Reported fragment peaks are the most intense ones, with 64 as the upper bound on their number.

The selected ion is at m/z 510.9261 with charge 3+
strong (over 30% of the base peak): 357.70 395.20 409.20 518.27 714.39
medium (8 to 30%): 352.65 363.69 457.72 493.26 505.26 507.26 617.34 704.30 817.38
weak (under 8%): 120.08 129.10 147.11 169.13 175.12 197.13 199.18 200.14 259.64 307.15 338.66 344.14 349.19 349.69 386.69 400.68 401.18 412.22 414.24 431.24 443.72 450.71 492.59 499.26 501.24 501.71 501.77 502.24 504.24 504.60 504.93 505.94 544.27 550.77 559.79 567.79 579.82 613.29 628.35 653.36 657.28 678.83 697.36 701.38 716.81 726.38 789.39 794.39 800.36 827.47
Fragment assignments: 175.12 -> y_1, 431.24 -> y_3, 518.27 -> y_4, 259.64 -> y_4^2+, 617.34 -> y_5, 714.39 -> y_6, 357.70 -> y_6^2+, 827.47 -> y_7, 414.24 -> y_7^2+, 567.79 -> y_9^2+, 544.27 -> b_4, 704.30 -> b_5, 352.65 -> b_5^2+, 817.38 -> b_6, 409.20 -> b_6^2+, 457.72 -> b_7^2+, 507.26 -> b_8^2+, 550.77 -> b_9^2+, 678.83 -> b_11^2+, 501.24 -> y_4-NH3, 697.36 -> y_6-NH3, 349.19 -> y_6-NH3^2+, 344.14 -> b_5-NH3^2+, 800.36 -> b_6-NH3, 400.68 -> b_6-NH3^2+, 789.39 -> a_6, 504.93 -> precursor-H2O^3+, 169.13 -> internal PV-CO, 197.13 -> internal PV, 120.08 -> imm. F, 505.26 -> precursor-H2O^3+ iso1
Sequences that fit:
#1 KMHFC[+57.0215]IPVSQQR - very high
Modified residues: carbamidomethylation on C5
Precursor error: -2.0 ppm
Matched intensity: 76%
Neutral mass: 1529.756 Da
Order taken from the database: K1-H3

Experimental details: The sample: run type: standard. Fragmented using HCD. Material: synthetic peptides.